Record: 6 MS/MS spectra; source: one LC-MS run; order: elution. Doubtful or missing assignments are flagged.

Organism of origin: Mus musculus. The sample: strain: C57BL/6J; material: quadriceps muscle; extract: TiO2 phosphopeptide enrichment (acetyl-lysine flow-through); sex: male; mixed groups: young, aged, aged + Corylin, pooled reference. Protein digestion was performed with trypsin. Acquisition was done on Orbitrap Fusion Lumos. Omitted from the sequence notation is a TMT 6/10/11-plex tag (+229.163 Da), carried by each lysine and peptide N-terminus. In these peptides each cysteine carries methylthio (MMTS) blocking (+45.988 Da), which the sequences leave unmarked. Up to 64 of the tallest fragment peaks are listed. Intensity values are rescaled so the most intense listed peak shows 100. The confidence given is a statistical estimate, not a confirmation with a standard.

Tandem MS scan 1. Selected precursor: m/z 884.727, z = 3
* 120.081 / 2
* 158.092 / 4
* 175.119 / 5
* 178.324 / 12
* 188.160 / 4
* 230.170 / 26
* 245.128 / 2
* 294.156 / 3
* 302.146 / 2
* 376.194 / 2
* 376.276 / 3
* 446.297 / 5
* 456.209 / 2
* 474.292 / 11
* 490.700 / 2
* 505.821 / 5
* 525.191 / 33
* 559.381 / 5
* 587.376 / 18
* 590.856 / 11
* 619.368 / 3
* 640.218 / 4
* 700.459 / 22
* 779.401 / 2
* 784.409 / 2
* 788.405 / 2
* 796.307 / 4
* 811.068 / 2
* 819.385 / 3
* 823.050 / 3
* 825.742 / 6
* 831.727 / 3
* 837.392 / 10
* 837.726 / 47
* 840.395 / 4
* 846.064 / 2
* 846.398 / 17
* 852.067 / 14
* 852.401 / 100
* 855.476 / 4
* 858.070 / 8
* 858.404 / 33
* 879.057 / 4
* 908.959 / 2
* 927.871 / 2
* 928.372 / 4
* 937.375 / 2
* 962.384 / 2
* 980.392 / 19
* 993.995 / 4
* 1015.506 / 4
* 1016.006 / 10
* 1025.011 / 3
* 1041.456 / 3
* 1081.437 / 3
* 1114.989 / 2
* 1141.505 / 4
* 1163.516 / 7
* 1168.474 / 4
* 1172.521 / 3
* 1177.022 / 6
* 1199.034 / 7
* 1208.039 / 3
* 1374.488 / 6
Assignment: PFIIPGRTS(ph)GCSTPSGVDCGSGR
Reliability: likely
Other contenders: PFIIPGRT(ph)SGCSTPSGVDCGSGR, long shot
Positional isomers that this scan does not fully resolve.
Measured neutral mass: 2651.159 Da
Assignments under the best match:
* 120.081 / 2 "imm. F"
* 158.092 / 4 "y1-NH3"
* 175.119 / 5 "y1"
* 178.324 / 12 "?"
* 188.160 / 4 "?"
* 230.170 / 26 "tag ion"
* 245.128 / 2 "?"
* 294.156 / 3 "?"
* 302.146 / 2 "y3-NH3"
* 376.194 / 2 "y4"
* 376.276 / 3 "?"
* 446.297 / 5 "a2"
* 456.209 / 2 "PSGVD internal"
* 474.292 / 11 "b2"
* 490.700 / 2 "y10++"
* 505.821 / 5 "b7++"
* 525.191 / 33 "y5"
* 559.381 / 5 "a3"
* 587.376 / 18 "b3"
* 590.856 / 11 "b9-H3PO4++"
* 619.368 / 3 "b10-H3PO4++"
* 640.218 / 4 "y6"
* 700.459 / 22 "b4"
* 779.401 / 2 "?"
* 784.409 / 2 "?"
* 788.405 / 2 "?"
* 796.307 / 4 "y8"
* 811.068 / 2 "?"
* 819.385 / 3 "?"
* 823.050 / 3 "?"
* 825.742 / 6 "?"
* 831.727 / 3 "?"
* 837.392 / 10 "?"
* 837.726 / 47 "?"
* 840.395 / 4 "?"
* 846.064 / 2 "?"
* 846.398 / 17 "?"
* 852.067 / 14 "prec-H3PO4+++"
* 852.401 / 100 "?"
* 855.476 / 4 "?"
* 858.070 / 8 "?"
* 858.404 / 33 "?"
* 879.057 / 4 "prec-NH3+++"
* 908.959 / 2 "?"
* 927.871 / 2 "y19-H3PO4++"
* 928.372 / 4 "y19-H3PO4++ 13C"
* 937.375 / 2 "?"
* 962.384 / 2 "y10-H2O"
* 980.392 / 19 "y10"
* 993.995 / 4 "?"
* 1015.506 / 4 "b18-H3PO4++"
* 1016.006 / 10 "b18-H3PO4++ 13C"
* 1025.011 / 3 "?"
* 1041.456 / 3 "?"
* 1081.437 / 3 "y11"
* 1114.989 / 2 "?"
* 1141.505 / 4 "?"
* 1163.516 / 7 "?"
* 1168.474 / 4 "y12"
* 1172.521 / 3 "?"
* 1177.022 / 6 "?"
* 1199.034 / 7 "?"
* 1208.039 / 3 "?"
* 1374.488 / 6 "y14"

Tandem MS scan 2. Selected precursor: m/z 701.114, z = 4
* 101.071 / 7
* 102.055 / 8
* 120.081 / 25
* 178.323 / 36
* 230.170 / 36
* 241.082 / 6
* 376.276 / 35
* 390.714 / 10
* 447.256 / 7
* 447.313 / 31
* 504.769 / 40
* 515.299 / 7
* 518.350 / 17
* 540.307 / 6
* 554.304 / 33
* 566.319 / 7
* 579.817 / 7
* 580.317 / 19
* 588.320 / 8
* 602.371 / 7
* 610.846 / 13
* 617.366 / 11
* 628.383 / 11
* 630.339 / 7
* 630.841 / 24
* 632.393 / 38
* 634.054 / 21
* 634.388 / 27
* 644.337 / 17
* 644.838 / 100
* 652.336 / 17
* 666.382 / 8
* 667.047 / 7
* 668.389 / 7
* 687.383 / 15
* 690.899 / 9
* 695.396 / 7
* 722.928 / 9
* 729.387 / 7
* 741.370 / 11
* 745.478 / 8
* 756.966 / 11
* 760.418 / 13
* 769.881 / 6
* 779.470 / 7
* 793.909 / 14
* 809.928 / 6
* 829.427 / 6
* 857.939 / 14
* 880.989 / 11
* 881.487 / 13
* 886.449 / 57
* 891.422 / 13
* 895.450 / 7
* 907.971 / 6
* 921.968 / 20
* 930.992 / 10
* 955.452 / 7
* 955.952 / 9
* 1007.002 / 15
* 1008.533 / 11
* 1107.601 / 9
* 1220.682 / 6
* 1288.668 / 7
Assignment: LGFSDIIMPGEMRNDLYITVER at M+3
Reliability: long shot
Other contenders: THGNRCAMCAELFLKEAK, long shot; LGFSDIIMPGEMRN(deam)DLYITVER at M+2, long shot
Measured neutral mass: 2800.427 Da (M+3 peak)
Assignments under the best match:
* 101.071 / 7 "?"
* 102.055 / 8 "imm. E"
* 120.081 / 25 "imm. F"
* 178.323 / 36 "?"
* 230.170 / 36 "tag ion"
* 241.082 / 6 "?"
* 376.276 / 35 "?"
* 390.714 / 10 "y6++"
* 447.256 / 7 "y7++"
* 447.313 / 31 "?"
* 504.769 / 40 "y8++"
* 515.299 / 7 "?"
* 518.350 / 17 "?"
* 540.307 / 6 "?"
* 554.304 / 33 "?"
* 566.319 / 7 "?"
* 579.817 / 7 "?"
* 580.317 / 19 "?"
* 588.320 / 8 "?"
* 602.371 / 7 "?"
* 610.846 / 13 "?"
* 617.366 / 11 "?"
* 628.383 / 11 "?"
* 630.339 / 7 "?"
* 630.841 / 24 "y10-H2O++"
* 632.393 / 38 "?"
* 634.054 / 21 "?"
* 634.388 / 27 "?"
* 644.337 / 17 "?"
* 644.838 / 100 "?"
* 652.336 / 17 "?"
* 666.382 / 8 "?"
* 667.047 / 7 "?"
* 668.389 / 7 "?"
* 687.383 / 15 "?"
* 690.899 / 9 "?"
* 695.396 / 7 "?"
* 722.928 / 9 "?"
* 729.387 / 7 "?"
* 741.370 / 11 "?"
* 745.478 / 8 "?"
* 756.966 / 11 "?"
* 760.418 / 13 "?"
* 769.881 / 6 "y12++"
* 779.470 / 7 "?"
* 793.909 / 14 "?"
* 809.928 / 6 "?"
* 829.427 / 6 "?"
* 857.939 / 14 "?"
* 880.989 / 11 "?"
* 881.487 / 13 "?"
* 886.449 / 57 "?"
* 891.422 / 13 "?"
* 895.450 / 7 "?"
* 907.971 / 6 "?"
* 921.968 / 20 "?"
* 930.992 / 10 "?"
* 955.452 / 7 "?"
* 955.952 / 9 "?"
* 1007.002 / 15 "?"
* 1008.533 / 11 "y8"
* 1107.601 / 9 "?"
* 1220.682 / 6 "?"
* 1288.668 / 7 "?"

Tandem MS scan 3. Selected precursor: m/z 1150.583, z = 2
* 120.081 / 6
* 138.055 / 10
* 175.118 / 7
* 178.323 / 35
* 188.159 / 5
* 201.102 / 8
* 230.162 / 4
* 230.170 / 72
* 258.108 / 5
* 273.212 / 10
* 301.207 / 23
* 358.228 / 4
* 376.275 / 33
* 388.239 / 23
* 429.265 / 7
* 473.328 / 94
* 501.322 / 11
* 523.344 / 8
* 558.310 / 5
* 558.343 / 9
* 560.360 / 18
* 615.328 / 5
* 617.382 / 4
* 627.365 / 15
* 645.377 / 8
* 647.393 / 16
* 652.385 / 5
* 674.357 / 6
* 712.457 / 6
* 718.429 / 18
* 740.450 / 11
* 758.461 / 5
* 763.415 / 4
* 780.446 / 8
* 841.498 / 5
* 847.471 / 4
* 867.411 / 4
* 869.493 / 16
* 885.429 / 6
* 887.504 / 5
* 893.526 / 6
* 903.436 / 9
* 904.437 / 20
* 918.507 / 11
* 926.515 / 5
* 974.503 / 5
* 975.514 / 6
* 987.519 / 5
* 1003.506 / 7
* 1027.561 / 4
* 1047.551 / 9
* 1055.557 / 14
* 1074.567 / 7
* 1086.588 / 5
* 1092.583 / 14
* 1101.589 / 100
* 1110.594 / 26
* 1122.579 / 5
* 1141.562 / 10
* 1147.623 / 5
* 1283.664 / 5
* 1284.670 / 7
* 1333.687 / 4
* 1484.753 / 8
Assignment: ASLGS(ph)LEGEVEAEASSPK at M+1
Reliability: near certain
Share of listed intensity explained: 51%
Measured neutral mass: 2299.151 Da (M+1 peak)
Assignments:
* 120.081 / 6 "?"
* 138.055 / 10 "?"
* 175.118 / 7 "?"
* 178.323 / 35 "?"
* 188.159 / 5 "?"
* 201.102 / 8 "?"
* 230.162 / 4 "?"
* 230.170 / 72 "tag ion"
* 258.108 / 5 "?"
* 273.212 / 10 "a1"
* 301.207 / 23 "b1"
* 358.228 / 4 "?"
* 376.275 / 33 "y1"
* 388.239 / 23 "b2"
* 429.265 / 7 "?"
* 473.328 / 94 "y2"
* 501.322 / 11 "b3"
* 523.344 / 8 "?"
* 558.310 / 5 "?"
* 558.343 / 9 "b4"
* 560.360 / 18 "y3"
* 615.328 / 5 "?"
* 617.382 / 4 "?"
* 627.365 / 15 "b5-H3PO4"
* 645.377 / 8 "?"
* 647.393 / 16 "y4"
* 652.385 / 5 "?"
* 674.357 / 6 "?"
* 712.457 / 6 "?"
* 718.429 / 18 "y5"
* 740.450 / 11 "b6-H3PO4"
* 758.461 / 5 "?"
* 763.415 / 4 "?"
* 780.446 / 8 "?"
* 841.498 / 5 "?"
* 847.471 / 4 "y6"
* 867.411 / 4 "?"
* 869.493 / 16 "b7-H3PO4"
* 885.429 / 6 "?"
* 887.504 / 5 "?"
* 893.526 / 6 "?"
* 903.436 / 9 "?"
* 904.437 / 20 "?"
* 918.507 / 11 "y7"
* 926.515 / 5 "b8-H3PO4"
* 974.503 / 5 "?"
* 975.514 / 6 "?"
* 987.519 / 5 "?"
* 1003.506 / 7 "?"
* 1027.561 / 4 "?"
* 1047.551 / 9 "y8"
* 1055.557 / 14 "b9-H3PO4"
* 1074.567 / 7 "?"
* 1086.588 / 5 "?"
* 1092.583 / 14 "?"
* 1101.589 / 100 "?"
* 1110.594 / 26 "?"
* 1122.579 / 5 "?"
* 1141.562 / 10 "prec-NH3++"
* 1147.623 / 5 "?"
* 1283.664 / 5 "b11-H3PO4"
* 1284.670 / 7 "b11-H3PO4 13C"
* 1333.687 / 4 "?"
* 1484.753 / 8 "?"

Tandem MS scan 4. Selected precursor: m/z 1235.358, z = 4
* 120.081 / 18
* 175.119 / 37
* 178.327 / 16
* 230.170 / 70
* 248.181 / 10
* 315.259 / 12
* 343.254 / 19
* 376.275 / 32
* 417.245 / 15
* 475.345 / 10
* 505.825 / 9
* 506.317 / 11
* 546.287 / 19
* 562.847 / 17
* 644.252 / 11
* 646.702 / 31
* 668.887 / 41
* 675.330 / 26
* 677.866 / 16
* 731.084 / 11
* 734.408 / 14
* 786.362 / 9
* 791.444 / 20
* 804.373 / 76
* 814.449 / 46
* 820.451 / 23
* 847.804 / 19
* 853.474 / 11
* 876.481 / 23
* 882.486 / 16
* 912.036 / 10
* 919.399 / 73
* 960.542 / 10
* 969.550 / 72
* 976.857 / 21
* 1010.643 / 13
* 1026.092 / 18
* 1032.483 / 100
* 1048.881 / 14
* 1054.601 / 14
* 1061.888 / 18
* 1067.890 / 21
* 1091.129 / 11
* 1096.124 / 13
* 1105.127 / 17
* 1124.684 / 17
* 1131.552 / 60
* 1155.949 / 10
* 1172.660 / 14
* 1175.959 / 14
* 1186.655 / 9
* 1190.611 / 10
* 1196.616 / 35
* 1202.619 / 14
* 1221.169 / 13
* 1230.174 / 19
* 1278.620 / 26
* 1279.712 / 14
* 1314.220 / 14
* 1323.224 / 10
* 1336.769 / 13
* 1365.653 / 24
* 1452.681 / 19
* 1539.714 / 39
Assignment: LYFKNPDKEDLGTYSVSVS(ph)DTDGVSSSFVLDEEELER at M+1
Reliability: long shot
Other contenders: LYFKNPDKEDIGTYSVSVS(ph)DTDGVSSSFVLDEEELER at M+1, long shot; LYFKNPDKEDLGTYSVSVSDT(ph)DGVSSSFVLDEEELER at M+1, long shot; LYFKNPDKEDLGTYSVS(ph)VSDTDGVSSSFVLDEEELER at M+1, long shot
Measured neutral mass: 4937.403 Da (M+1 peak)
Assignments under the best match:
* 120.081 / 18 "imm. F"
* 175.119 / 37 "y1"
* 178.327 / 16 "?"
* 230.170 / 70 "tag ion"
* 248.181 / 10 "?"
* 315.259 / 12 "a1"
* 343.254 / 19 "b1"
* 376.275 / 32 "?"
* 417.245 / 15 "y3"
* 475.345 / 10 "?"
* 505.825 / 9 "b4++"
* 506.317 / 11 "b2"
* 546.287 / 19 "y4"
* 562.847 / 17 "b5++"
* 644.252 / 11 "?"
* 646.702 / 31 "b10+++"
* 668.887 / 41 "b7++"
* 675.330 / 26 "y5"
* 677.866 / 16 "?"
* 731.084 / 11 "?"
* 734.408 / 14 "?"
* 786.362 / 9 "y6-H2O"
* 791.444 / 20 "b14+++"
* 804.373 / 76 "y6"
* 814.449 / 46 "?"
* 820.451 / 23 "b15+++"
* 847.804 / 19 "?"
* 853.474 / 11 "b16+++"
* 876.481 / 23 "?"
* 882.486 / 16 "b17+++"
* 912.036 / 10 "b9++"
* 919.399 / 73 "y7"
* 960.542 / 10 "b10-H2O++"
* 969.550 / 72 "b10++"
* 976.857 / 21 "?"
* 1010.643 / 13 "b4"
* 1026.092 / 18 "b11++"
* 1032.483 / 100 "y8"
* 1048.881 / 14 "?"
* 1054.601 / 14 "b12++"
* 1061.888 / 18 "?"
* 1067.890 / 21 "?"
* 1091.129 / 11 "?"
* 1096.124 / 13 "b13-H2O++"
* 1105.127 / 17 "b13++"
* 1124.684 / 17 "b5"
* 1131.552 / 60 "y9"
* 1155.949 / 10 "?"
* 1172.660 / 14 "?"
* 1175.959 / 14 "?"
* 1186.655 / 9 "b14++"
* 1190.611 / 10 "?"
* 1196.616 / 35 "?"
* 1202.619 / 14 "?"
* 1221.169 / 13 "b15-H2O++"
* 1230.174 / 19 "b15++"
* 1278.620 / 26 "y10"
* 1279.712 / 14 "b16++"
* 1314.220 / 14 "b17-H2O++"
* 1323.224 / 10 "b17++"
* 1336.769 / 13 "b7"
* 1365.653 / 24 "y11"
* 1452.681 / 19 "y12"
* 1539.714 / 39 "y13"

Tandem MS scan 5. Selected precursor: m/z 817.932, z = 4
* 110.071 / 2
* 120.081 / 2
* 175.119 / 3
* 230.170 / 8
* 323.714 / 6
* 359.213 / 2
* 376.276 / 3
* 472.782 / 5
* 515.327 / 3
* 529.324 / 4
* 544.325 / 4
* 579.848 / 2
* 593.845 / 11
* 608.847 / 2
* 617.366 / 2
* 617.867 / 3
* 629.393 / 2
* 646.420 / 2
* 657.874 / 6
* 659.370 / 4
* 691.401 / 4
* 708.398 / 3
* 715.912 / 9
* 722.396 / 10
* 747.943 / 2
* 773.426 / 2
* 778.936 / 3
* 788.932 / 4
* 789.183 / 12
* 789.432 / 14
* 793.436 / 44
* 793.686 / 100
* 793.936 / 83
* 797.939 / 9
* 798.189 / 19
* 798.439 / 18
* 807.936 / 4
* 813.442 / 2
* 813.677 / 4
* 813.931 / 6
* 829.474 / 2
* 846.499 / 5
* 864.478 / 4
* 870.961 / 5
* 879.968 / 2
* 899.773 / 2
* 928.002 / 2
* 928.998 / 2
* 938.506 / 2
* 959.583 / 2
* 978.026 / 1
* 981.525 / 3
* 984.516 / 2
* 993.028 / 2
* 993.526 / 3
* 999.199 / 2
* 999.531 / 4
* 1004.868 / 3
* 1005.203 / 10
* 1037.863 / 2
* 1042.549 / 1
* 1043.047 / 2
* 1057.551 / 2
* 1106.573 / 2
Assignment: ENKNLQ(deam)QEIS(ph)DLTEQIAEGGKR
Reliability: likely
Other contenders: ENKNLQQ(deam)EIS(ph)DLTEQIAEGGKR, long shot
Measured neutral mass: 3267.699 Da
Assignments under the best match:
* 110.071 / 2 "?"
* 120.081 / 2 "?"
* 175.119 / 3 "y1"
* 230.170 / 8 "tag ion"
* 323.714 / 6 "y4++"
* 359.213 / 2 "b1"
* 376.276 / 3 "?"
* 472.782 / 5 "b4++"
* 515.327 / 3 "?"
* 529.324 / 4 "b5++"
* 544.325 / 4 "y8++"
* 579.848 / 2 "?"
* 593.845 / 11 "b6++"
* 608.847 / 2 "y9++"
* 617.366 / 2 "?"
* 617.867 / 3 "?"
* 629.393 / 2 "y4-NH3"
* 646.420 / 2 "y4"
* 657.874 / 6 "b7++"
* 659.370 / 4 "y10++"
* 691.401 / 4 "?"
* 708.398 / 3 "?"
* 715.912 / 9 "y11++"
* 722.396 / 10 "b8++"
* 747.943 / 2 "?"
* 773.426 / 2 "y12++"
* 778.936 / 3 "b9++"
* 788.932 / 4 "?"
* 789.183 / 12 "?"
* 789.432 / 14 "?"
* 793.436 / 44 "prec-H3PO4++++"
* 793.686 / 100 "prec-H3PO4++++ 13C"
* 793.936 / 83 "prec-H3PO4++++ 13C2"
* 797.939 / 9 "?"
* 798.189 / 19 "?"
* 798.439 / 18 "?"
* 807.936 / 4 "y13-H3PO4++"
* 813.442 / 2 "?"
* 813.677 / 4 "prec-NH3++++"
* 813.931 / 6 "prec-NH3++++ 13C"
* 829.474 / 2 "y6-NH3"
* 846.499 / 5 "y6"
* 864.478 / 4 "y14-H3PO4++"
* 870.961 / 5 "b11-H3PO4++"
* 879.968 / 2 "?"
* 899.773 / 2 "?"
* 928.002 / 2 "?"
* 928.998 / 2 "y15-H3PO4++"
* 938.506 / 2 "?"
* 959.583 / 2 "y7"
* 978.026 / 1 "b13-H3PO4++"
* 981.525 / 3 "?"
* 984.516 / 2 "?"
* 993.028 / 2 "y16-H3PO4++"
* 993.526 / 3 "y16-H3PO4++ 13C"
* 999.199 / 2 "?"
* 999.531 / 4 "?"
* 1004.868 / 3 "?"
* 1005.203 / 10 "?"
* 1037.863 / 2 "?"
* 1042.549 / 1 "b14-H3PO4++"
* 1043.047 / 2 "b14-H3PO4++ 13C"
* 1057.551 / 2 "y17-H3PO4++"
* 1106.573 / 2 "b15-H3PO4++"

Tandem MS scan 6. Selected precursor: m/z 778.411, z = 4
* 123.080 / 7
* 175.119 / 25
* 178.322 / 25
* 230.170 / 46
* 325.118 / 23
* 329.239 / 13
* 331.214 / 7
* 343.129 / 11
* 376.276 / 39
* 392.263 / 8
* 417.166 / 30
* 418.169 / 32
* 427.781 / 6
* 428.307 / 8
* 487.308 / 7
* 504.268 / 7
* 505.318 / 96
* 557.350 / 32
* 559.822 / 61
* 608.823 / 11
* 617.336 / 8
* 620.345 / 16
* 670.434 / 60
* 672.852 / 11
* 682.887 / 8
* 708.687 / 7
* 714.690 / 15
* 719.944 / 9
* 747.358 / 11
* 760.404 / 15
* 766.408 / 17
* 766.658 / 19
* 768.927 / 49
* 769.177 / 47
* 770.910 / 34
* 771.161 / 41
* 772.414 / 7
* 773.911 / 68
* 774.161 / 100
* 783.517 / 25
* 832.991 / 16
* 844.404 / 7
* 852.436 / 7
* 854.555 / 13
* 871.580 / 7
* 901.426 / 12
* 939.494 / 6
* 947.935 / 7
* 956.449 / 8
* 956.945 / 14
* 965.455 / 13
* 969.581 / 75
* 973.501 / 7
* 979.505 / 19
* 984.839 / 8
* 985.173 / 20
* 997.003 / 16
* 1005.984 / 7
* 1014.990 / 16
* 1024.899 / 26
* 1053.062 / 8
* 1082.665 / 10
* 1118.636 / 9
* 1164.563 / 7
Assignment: VVELLADIVQNSSLEDSQIEKER, carrying a calcium ion in place of two protons (+37.947 Da) at an undetermined site
Reliability: very likely
Measured neutral mass: 3109.615 Da
Assignments:
* 123.080 / 7 "?"
* 175.119 / 25 "y1"
* 178.322 / 25 "?"
* 230.170 / 46 "tag ion"
* 325.118 / 23 "?"
* 329.239 / 13 "b1"
* 331.214 / 7 "y3++"
* 343.129 / 11 "?"
* 376.276 / 39 "?"
* 392.263 / 8 "?"
* 417.166 / 30 "?"
* 418.169 / 32 "?"
* 427.781 / 6 "?"
* 428.307 / 8 "b2"
* 487.308 / 7 "EK internal"
* 504.268 / 7 "?"
* 505.318 / 96 "?"
* 557.350 / 32 "b3"
* 559.822 / 61 "y7++"
* 608.823 / 11 "y8-NH3++"
* 617.336 / 8 "y8++"
* 620.345 / 16 "?"
* 670.434 / 60 "b4"
* 672.852 / 11 "?"
* 682.887 / 8 "?"
* 708.687 / 7 "?"
* 714.690 / 15 "y16+++"
* 719.944 / 9 "?"
* 747.358 / 11 "?"
* 760.404 / 15 "?"
* 766.408 / 17 "?"
* 766.658 / 19 "?"
* 768.927 / 49 "?"
* 769.177 / 47 "?"
* 770.910 / 34 "?"
* 771.161 / 41 "?"
* 772.414 / 7 "?"
* 773.911 / 68 "prec-H2O++++"
* 774.161 / 100 "prec-NH3++++"
* 783.517 / 25 "b5"
* 832.991 / 16 "?"
* 844.404 / 7 "y12++"
* 852.436 / 7 "?"
* 854.555 / 13 "b6"
* 871.580 / 7 "?"
* 901.426 / 12 "y13++"
* 939.494 / 6 "?"
* 947.935 / 7 "?"
* 956.449 / 8 "y14-H2O++"
* 956.945 / 14 "y14-NH3++"
* 965.455 / 13 "y14++"
* 969.581 / 75 "b7"
* 973.501 / 7 "?"
* 979.505 / 19 "?"
* 984.839 / 8 "?"
* 985.173 / 20 "?"
* 997.003 / 16 "?"
* 1005.984 / 7 "y15-H2O++"
* 1014.990 / 16 "y15++"
* 1024.899 / 26 "?"
* 1053.062 / 8 "?"
* 1082.665 / 10 "b8"
* 1118.636 / 9 "y7"
* 1164.563 / 7 "y18++"